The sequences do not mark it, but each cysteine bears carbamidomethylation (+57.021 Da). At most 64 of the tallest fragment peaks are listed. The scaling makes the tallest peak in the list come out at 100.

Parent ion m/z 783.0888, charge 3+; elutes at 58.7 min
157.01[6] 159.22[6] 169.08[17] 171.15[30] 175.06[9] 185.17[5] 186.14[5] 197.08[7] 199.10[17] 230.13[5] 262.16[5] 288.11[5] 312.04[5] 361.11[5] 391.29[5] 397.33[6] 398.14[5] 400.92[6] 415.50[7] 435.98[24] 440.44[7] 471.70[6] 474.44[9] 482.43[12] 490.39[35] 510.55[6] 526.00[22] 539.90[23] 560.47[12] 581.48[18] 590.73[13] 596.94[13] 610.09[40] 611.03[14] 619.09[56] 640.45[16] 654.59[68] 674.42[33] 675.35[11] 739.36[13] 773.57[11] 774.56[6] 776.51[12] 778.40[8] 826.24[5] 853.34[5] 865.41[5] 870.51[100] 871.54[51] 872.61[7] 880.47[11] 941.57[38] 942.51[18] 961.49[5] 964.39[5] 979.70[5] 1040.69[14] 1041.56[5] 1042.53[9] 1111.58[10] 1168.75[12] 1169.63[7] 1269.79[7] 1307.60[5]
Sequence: VVAFSHHSNVTGAVAPVAELVSR, 0.99
Mods: none; Monoisotopic mass: 2346.2444 Da; Matched intensity: 72%; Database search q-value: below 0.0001; Precursor neutral mass: 2346.245 Da; Order not shown by the fragments: A3-H7, A18-E19
Annotation: 870.51: y8, 654.59: b13 2+, 619.09: b12 2+, 871.54: y8 isotope, 941.57: y9, 490.39: b9 2+, 674.42: y6, 171.15: a2, 435.98: y8 2+, 539.90: b10 2+, 526.00: b16 3+, 581.48: b11-H2O 2+, 942.51: y9 isotope, 199.10: b2, 1040.69: y10, 739.36: b15 2+, 590.73: b11 2+, 1168.75: y12, 675.35: y6 isotope, 773.57: y7, 1111.58: y11, 175.06: y1, 474.44: y4, 778.40: b7, 1269.79: y13, 1169.63: y12 isotope, 774.56: y7 isotope, 361.11: y3, 1307.60: b13, 961.49: b9-H2O, 262.16: y2, 865.41: b8, 1041.56: y10 isotope

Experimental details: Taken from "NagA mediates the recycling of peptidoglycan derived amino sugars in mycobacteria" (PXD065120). In terms of species, the sample is from Mycolicibacterium smegmatis. Conditions of this sample: material: whole cells; medium: Middlebrook 7H9; time: mid-exponential phase (OD600 0.8); genotype: nagA deletion mutant. The proteins underwent trypsin digestion. These spectra were measured on Orbitrap Fusion. The fragment scans are low resolution (about ±0.5 m/z).